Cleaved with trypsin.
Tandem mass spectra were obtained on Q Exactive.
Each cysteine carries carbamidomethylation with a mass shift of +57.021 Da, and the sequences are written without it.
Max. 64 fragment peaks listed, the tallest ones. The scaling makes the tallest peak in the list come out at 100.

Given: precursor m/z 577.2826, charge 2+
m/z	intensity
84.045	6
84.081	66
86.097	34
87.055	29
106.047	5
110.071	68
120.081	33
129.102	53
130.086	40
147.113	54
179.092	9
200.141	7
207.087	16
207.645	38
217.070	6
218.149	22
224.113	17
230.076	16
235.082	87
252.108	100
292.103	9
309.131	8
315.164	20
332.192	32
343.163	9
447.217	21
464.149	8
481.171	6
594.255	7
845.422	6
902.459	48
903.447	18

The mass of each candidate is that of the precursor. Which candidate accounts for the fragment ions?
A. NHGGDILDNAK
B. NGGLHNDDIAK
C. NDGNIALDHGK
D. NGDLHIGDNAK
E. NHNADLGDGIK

A fits best. Count the b and y ions that match: 10 for A, 2 for B, 2 for C, 4 for D and 3 for E.

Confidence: near certain, 99%
Ions assigned: 84.081 is K-NH3 immonium, 86.097 is L/I immonium, 87.055 is a1, 110.071 is H immonium, 129.102 is y1-H2O, 130.086 is y1-NH3, 147.113 is y1, 200.141 is y2-H2O, 218.149 is y2, 224.113 is a2, 230.076 is int(DN), 235.082 is b2-NH3, 252.108 is b2, 292.103 is b3-NH3, 309.131 is b3, 315.164 is y3-NH3, 332.192 is y3, 343.163 is int(LDN), 447.217 is y4, 464.149 is b5-NH3, 481.171 is b5, 594.255 is b6, 845.422 is y8, 902.459 is y9